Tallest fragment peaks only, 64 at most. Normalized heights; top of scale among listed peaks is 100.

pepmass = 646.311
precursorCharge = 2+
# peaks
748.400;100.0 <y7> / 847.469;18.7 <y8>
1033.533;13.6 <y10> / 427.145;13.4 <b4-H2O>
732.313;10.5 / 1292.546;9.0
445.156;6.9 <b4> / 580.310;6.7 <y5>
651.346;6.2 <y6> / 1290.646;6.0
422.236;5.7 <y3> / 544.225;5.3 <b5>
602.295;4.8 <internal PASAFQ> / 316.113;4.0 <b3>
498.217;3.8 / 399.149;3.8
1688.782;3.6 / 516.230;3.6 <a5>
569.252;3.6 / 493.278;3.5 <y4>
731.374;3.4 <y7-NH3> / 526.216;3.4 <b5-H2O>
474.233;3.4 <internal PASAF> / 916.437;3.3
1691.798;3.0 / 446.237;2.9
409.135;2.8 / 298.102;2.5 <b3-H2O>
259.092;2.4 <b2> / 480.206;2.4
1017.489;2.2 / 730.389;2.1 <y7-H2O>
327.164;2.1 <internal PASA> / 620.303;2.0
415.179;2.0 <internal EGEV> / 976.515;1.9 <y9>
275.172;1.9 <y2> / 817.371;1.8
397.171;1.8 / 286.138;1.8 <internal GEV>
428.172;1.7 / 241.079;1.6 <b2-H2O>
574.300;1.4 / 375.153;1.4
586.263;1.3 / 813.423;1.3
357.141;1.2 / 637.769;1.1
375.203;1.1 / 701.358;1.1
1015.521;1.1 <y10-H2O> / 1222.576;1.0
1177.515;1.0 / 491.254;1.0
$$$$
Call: EEGEVPASAFQK - very high
Modified residues: none
Chemical formula: C56H86N14O21
Monoisotopic mass: 1290.6092 Da
Bonds covered: 9 of 11
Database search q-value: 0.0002
Protein: Caveolae-associated protein 3 (CAVIN3, Q969G5)
Position in protein: 129-140
Species: Homo sapiens
Observed mass: 1290.607 Da
Order not fixed by the main ion series: Q11-K12

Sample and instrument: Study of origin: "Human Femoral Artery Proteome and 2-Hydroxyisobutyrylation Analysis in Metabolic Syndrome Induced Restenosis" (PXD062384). In terms of species, the sample is from Homo sapiens. The sample was digested using trypsin. Instrument: timsTOF Pro. Fragment m/z values are singly charged equivalents where a charge could be assigned, and as recorded otherwise.